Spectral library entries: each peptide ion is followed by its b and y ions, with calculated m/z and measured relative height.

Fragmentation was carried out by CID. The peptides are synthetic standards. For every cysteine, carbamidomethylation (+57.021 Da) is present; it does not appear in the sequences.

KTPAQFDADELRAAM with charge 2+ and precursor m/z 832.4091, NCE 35
1535.72   5 y14 | 1434.67   57 y13 | 1372.69   1 b12 | 1337.62   5 y12 |
1266.58   14 y11 | 1216.58   3 b11 | 1138.52   36 y10 | 1103.50   10 b10 |
991.45   24 y9 | 974.46   21 b9 | 876.42   41 y8 | 859.43   2 b8 |
805.39   11 y7 | 788.39   21 b7 | 768.36   50 y14^2 | 757.88   24 b14^2 |
722.36   7 b13^2 | 717.84   100 y13^2 | 690.36   35 y6 | 686.85   9 b12^2 |
673.37   4 b6 | 669.31   1 y12^2 | 633.79   4 y11^2 | 569.76   1 y10^2 |
561.32   25 y5 | 552.25   1 b10^2 | 526.30   2 b5 | 496.23   1 y9^2 |
487.73   1 b9^2 | 448.23   8 y4 | 430.22   1 b8^2 | 403.20   1 y7^2 |
398.24   2 b4 | 327.20   1 b3 | 292.13   1 y3

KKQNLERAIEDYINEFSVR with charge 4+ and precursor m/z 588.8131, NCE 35
1325.72   1 b11 | 1142.55   1 y9 | 1089.56   1 b18^2 | 1081.65   1 b9 |
1040.03   1 b17^2 | 1027.52   1 y8 | 996.51   1 b16^2 | 984.49   1 y16^2 |
968.56   1 b8 | 927.47   1 y15^2 | 922.98   8 b15^2 | 897.53   1 b7 |
870.93   1 y14^2 | 864.46   2 y7 | 858.46   10 b14^2 | 806.41   1 y13^2 |
801.44   53 b13^2 | 751.37   36 y6 | 744.89   100 b12^2 | 742.05   3 y18^3 |
728.36   1 y12^2 | 699.35   1 y17^3 | 693.69   7 b17^3 | 692.84   1 y11^2 |
664.68   6 b16^3 | 663.36   13 b11^2 | 637.33   13 y5 | 636.30   1 y10^2 |
615.65   1 b15^3 | 612.38   1 b5 | 605.85   1 b10^2 | 572.64   13 b14^3 |
571.78   1 y9^2 | 541.33   1 b9^2 | 537.94   1 y13^3 | 534.63   40 b13^3 |
514.26   1 y8^2 | 508.29   30 y4 | 499.30   1 b4 | 496.93   20 b12^3 |
449.27   1 b7^2 | 442.58   4 b11^3 | 432.73   5 y7^2 | 404.23   1 b10^3 |
385.26   1 b3 | 376.19   12 y6^2 | 371.22   1 b6^2 | 361.22   19 b9^3 |
361.22   19 y3 | 319.17   1 y5^2 | 306.70   1 b5^2 | 299.85   1 b7^3 |
274.19   2 y2 | 257.20   1 b2 | 254.65   1 y4^2 | 250.15   1 b4^2 |
193.13   1 b3^2 | 181.11   1 y3^2 | 175.12   1 y1 | 167.10   1 b4^3

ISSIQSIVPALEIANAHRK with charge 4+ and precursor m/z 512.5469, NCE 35
828.48   4 b8 | 823.97   1 y15^2 | 759.94   14 y14^2 | 729.41   23 b7 |
716.43   4 y13^2 | 696.39   1 y6 | 659.88   46 y12^2 | 645.37   3 y18^3 |
625.35   1 y5 | 616.35   5 y17^3 | 616.33   5 b6 | 610.35   100 y11^2 |
561.82   1 y10^2 | 529.30   1 b5 | 526.30   1 y9^2 | 506.96   1 y14^3 |
477.95   2 y13^3 | 469.76   3 y8^2 | 440.27   10 y3 | 440.26   10 y12^3 |
407.24   64 y11^3 | 401.24   3 b4 | 351.21   8 y9^3 | 313.18   1 y5^2 |
303.21   1 y2 | 288.16   1 b3 | 270.50   1 y7^3 | 256.16   1 y4^2 |
220.64   1 y3^2 | 209.12   1 y5^3 | 201.12   1 b2 | 171.11   1 y4^3 |
147.43   1 y3^3 | 147.11   1 y1

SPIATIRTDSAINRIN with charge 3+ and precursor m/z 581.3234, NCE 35
1226.67   1 b12 | 1113.59   4 b11 | 1042.55   1 b10 | 1003.52   2 y9 |
955.52   1 b9 | 902.47   5 y8 | 840.49   1 b8 | 827.97   2 y15^2 |
805.45   50 b15^2 | 787.44   15 y7 | 779.44   55 y14^2 | 748.91   7 b14^2 |
739.45   3 b7 | 722.90   100 y13^2 | 700.41   7 y6 | 687.38   62 y12^2 |
670.86   2 b13^2 | 636.85   32 y11^2 | 629.37   15 y5 | 613.84   6 b12^2 |
583.34   1 b6 | 580.31   1 y10^2 | 557.30   14 b11^2 | 521.78   5 b10^2 |
516.29   26 y4 | 502.26   2 y9^2 | 478.26   17 b9^2 | 470.26   10 b5 |
402.25   2 y3 | 394.22   1 y7^2 | 370.23   6 b7^2 | 369.21   12 b4 |
315.19   3 y5^2 | 298.18   12 b3 | 258.65   1 y4^2 | 246.14   1 y2 |
185.09   5 b2

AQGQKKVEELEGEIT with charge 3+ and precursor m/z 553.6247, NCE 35
1297.67   1 b12 | 1240.65   1 b11 | 1111.61   1 b10 | 919.43   1 y8 |
869.48   1 b8 | 794.41   1 y14^2 | 790.38   1 y7 | 770.40   100 b14^2 |
740.44   1 b7 | 730.39   1 y13^2 | 713.86   59 b13^2 | 661.34   1 y6 |
649.34   1 b12^2 | 641.37   1 b6 | 637.85   1 y11^2 | 620.83   4 b11^2 |
513.28   1 b5 | 499.77   1 b9^2 | 435.25   1 b8^2 | 419.21   1 y4 |
385.18   1 b4 | 370.72   1 b7^2 | 362.19   1 y3 | 257.14   1 b5^2 |
257.12   1 b3 | 233.15   2 y2 | 200.10   1 b2

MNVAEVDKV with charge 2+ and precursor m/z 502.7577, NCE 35
887.43   8 b8 | 873.47   5 y8 | 759.42   19 y7 | 759.33   19 b7 |
660.36   21 y6 | 644.31   4 b6 | 589.32   22 y5 | 545.24   5 b5 |
460.28   6 y4 | 444.22   23 b8^2 | 437.24   2 y8^2 | 416.20   100 b4 |
380.22   2 y7^2 | 361.21   4 y3 | 345.16   10 b3 | 295.16   1 y5^2 |
246.18   16 y2 | 246.09   16 b2

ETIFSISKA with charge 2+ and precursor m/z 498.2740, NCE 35
906.49   4 b8 | 866.50   1 y8 | 778.40   9 b7 | 765.45   16 y7 |
691.37   9 b6 | 652.37   57 y6 | 578.28   4 b5 | 505.30   60 y5 |
491.25   3 b4 | 453.75   52 b8^2 | 433.75   2 y8^2 | 418.27   41 y4 |
383.23   10 y7^2 | 344.18   5 b3 | 305.18   100 y3 | 253.15   1 y5^2 |
231.10   5 b2 | 218.15   15 y2

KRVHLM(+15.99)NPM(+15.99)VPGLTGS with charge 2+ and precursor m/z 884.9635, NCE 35
895.49   17 b7 | 874.43   14 y9 | 832.44   61 b15^2 | 820.92   25 y15^2 |
803.93   33 b14^2 | 781.45   13 b6 | 777.38   5 y8 | 753.41   33 b13^2 |
742.87   1 y14^2 | 696.87   8 b12^2 | 693.33   5 y13^2 | 668.35   6 b11^2 |
634.41   7 b5 | 630.35   11 y7 | 619.83   7 b10^2 | 570.29   2 b9^2 |
531.28   100 y6 | 521.33   5 b4 | 434.22   3 y5 | 384.27   3 b3 |
377.20   1 y4 | 285.20   2 b2

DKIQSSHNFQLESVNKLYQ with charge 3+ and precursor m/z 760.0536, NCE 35
1613.79   1 b14 | 1514.72   1 b13 | 1482.76   1 y12 | 1427.69   1 b12 |
1368.72   1 y11 | 1298.65   1 b11 | 1221.65   1 y10 | 1185.56   2 b10 |
1093.59   6 y9 | 1066.54   100 b18^2 | 1057.51   8 b9 | 1018.02   7 y17^2 |
985.01   47 b17^2 | 980.50   8 y8 | 961.47   4 y16^2 | 928.47   13 b16^2 |
910.44   3 b8 | 897.44   4 y15^2 | 864.42   10 b15^2 | 853.93   2 y14^2 |
851.46   11 y7 | 810.41   1 y13^2 | 796.39   4 b7 | 764.43   1 y6 |
714.35   23 b12^2 | 684.86   6 y11^2 | 665.36   9 y5 | 659.34   5 b6 |
649.83   14 b11^2 | 611.33   1 y10^2 | 593.29   9 b10^2 | 572.30   2 b5 |
551.32   2 y4 | 547.30   1 y9^2 | 529.26   4 b9^2 | 485.27   2 b4 |
455.72   2 b8^2 | 426.23   1 y7^2 | 423.22   1 y3 | 382.72   1 y6^2 |
357.21   2 b3 | 333.18   1 y5^2 | 330.17   1 b6^2 | 310.14   5 y2 |
286.66   1 b5^2 | 276.16   1 y4^2 | 244.13   2 b2 | 243.14   1 b4^2

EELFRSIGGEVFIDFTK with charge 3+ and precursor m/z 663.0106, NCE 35
1364.68   1 b12 | 1312.68   1 y12 | 1225.65   1 y11 | 1217.62   1 b11 |
1118.55   4 b10 | 1112.56   12 y10 | 1055.54   3 y9 | 998.52   2 y8 |
989.51   1 b9 | 932.48   2 b8 | 929.49   2 y16^2 | 920.96   4 b16^2 |
875.46   3 b7 | 870.44   18 b15^2 | 869.48   22 y7 | 864.97   20 y15^2 |
808.43   13 y14^2 | 796.90   5 b14^2 | 770.41   100 y6 | 762.38   2 b6 |
739.39   4 b13^2 | 734.89   9 y13^2 | 682.85   6 b12^2 | 675.35   4 b5 |
656.84   9 y12^2 | 623.34   43 y5 | 613.33   3 y11^2 | 609.31   22 b11^2 |
559.78   9 b10^2 | 556.78   6 y10^2 | 528.27   5 y9^2 | 519.24   3 b4 |
510.26   23 y4 | 499.76   2 y8^2 | 495.26   2 b9^2 | 438.23   2 b7^2 |
435.24   16 y7^2 | 395.23   7 y3 | 385.71   14 y6^2 | 372.18   3 b3 |
338.18   1 b5^2 | 312.17   2 y5^2 | 259.09   2 b2 | 248.16   2 y2 |
198.12   1 y3^2

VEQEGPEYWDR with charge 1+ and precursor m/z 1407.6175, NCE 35
1308.55   1 y10 | 1233.51   10 b10 | 1179.51   39 y9 | 1118.48   4 b9 |
1051.45   4 y8 | 932.40   4 b8 | 922.41   100 y7 | 865.38   8 y6 |
769.34   1 b7 | 768.33   1 y5 | 640.29   2 b6 | 639.29   26 y4 |
476.23   1 y3

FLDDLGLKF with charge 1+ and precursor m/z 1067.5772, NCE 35
920.51   2 y8 | 902.50   100 b8 | 807.42   2 y7 | 774.40   11 b7 |
692.40   9 y6 | 661.32   7 b6 | 604.30   2 b5 | 577.37   5 y5 |
491.21   2 b4 | 464.29   3 y4 | 407.27   1 y3 | 376.19   2 b3

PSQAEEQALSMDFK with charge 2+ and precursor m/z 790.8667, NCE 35
1483.67   7 y13 | 1434.62   11 b13 | 1396.64   11 y12 | 1287.55   60 b12 |
1268.58   37 y11 | 1197.55   53 y10 | 1172.53   5 b11 | 1068.50   62 y9 |
1041.48   18 b10 | 954.45   39 b9 | 939.46   39 y8 | 841.37   21 b8 |
811.40   46 y7 | 770.33   32 b7 | 742.34   15 y13^2 | 740.36   39 y6 |
698.82   10 y12^2 | 642.27   21 b6 | 627.28   100 y5 | 599.28   5 y10^2 |
540.25   18 y4 | 513.23   19 b5 | 470.23   1 y8^2 | 409.21   22 y3 |
406.20   3 y7^2 | 384.19   13 b4 | 313.15   11 b3 | 294.18   35 y2

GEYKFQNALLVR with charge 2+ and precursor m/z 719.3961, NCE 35
1380.76   1 y11 | 1263.67   7 b11 | 1251.72   2 y10 | 1164.60   4 b10 |
1088.66   6 y9 | 1051.52   4 b9 | 960.56   95 y8 | 938.44   2 b8 |
867.40   2 b7 | 813.49   40 y7 | 753.36   4 b6 | 690.89   1 y11^2 |
685.44   20 y6 | 626.36   100 y10^2 | 625.30   12 b5 | 582.81   1 b10^2 |
571.39   8 y5 | 544.83   26 y9^2 | 526.26   1 b9^2 | 500.36   9 y4 |
480.78   1 y8^2 | 478.23   4 b4 | 434.20   1 b7^2 | 407.25   1 y7^2 |
387.27   9 y3 | 377.18   1 b6^2 | 350.13   3 b3 | 343.22   1 y6^2 |
274.19   4 y2